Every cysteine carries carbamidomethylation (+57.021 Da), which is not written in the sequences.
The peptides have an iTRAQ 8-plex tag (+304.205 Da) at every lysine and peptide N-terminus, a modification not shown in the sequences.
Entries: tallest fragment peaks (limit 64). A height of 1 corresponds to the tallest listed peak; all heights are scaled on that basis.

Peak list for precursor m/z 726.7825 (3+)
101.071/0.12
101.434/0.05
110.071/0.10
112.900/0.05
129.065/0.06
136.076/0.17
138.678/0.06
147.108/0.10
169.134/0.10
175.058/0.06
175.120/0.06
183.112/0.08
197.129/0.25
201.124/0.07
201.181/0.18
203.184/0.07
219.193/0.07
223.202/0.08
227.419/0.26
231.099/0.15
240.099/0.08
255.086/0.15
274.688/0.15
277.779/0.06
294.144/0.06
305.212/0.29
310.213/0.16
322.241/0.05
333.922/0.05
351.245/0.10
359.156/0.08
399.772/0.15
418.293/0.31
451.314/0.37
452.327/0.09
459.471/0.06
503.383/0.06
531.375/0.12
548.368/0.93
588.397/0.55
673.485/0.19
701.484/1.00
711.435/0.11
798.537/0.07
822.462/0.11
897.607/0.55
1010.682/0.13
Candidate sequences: {"ILGIPVIVTEQYPK": "99%"}
PTMs: only the fixed ones
Formula: C89[13C]14H172N22[15N]2O26
Theoretical neutral mass: 2177.3285 Da
Error: -1.3 ppm
Bonds covered: 10 of 13
Order not shown by the fragments: V8-Q11
Peak labels:
701.484 b4
548.368 y2
588.397 b3
897.607 b6
451.314 y1
418.293 b1
305.212 tag ion
197.129 int(PV)
673.485 a4
136.076 immonium Y
310.213 int(IPV)
274.688 y2^2
231.099 int(TE)
1010.682 b7
531.375 b2
101.071 immonium Q
711.435 y3
822.462 y4-NH3
169.134 int(PV-CO)
359.156 int(TEQ)
183.112 int(VT-H2O)
201.124 int(VT)
798.537 b5
503.383 a2

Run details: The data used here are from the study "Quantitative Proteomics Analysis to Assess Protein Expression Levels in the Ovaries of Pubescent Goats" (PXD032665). The sample is from Capra hircus. Protease: trypsin. What were the spectra measured on? Q Exactive HF.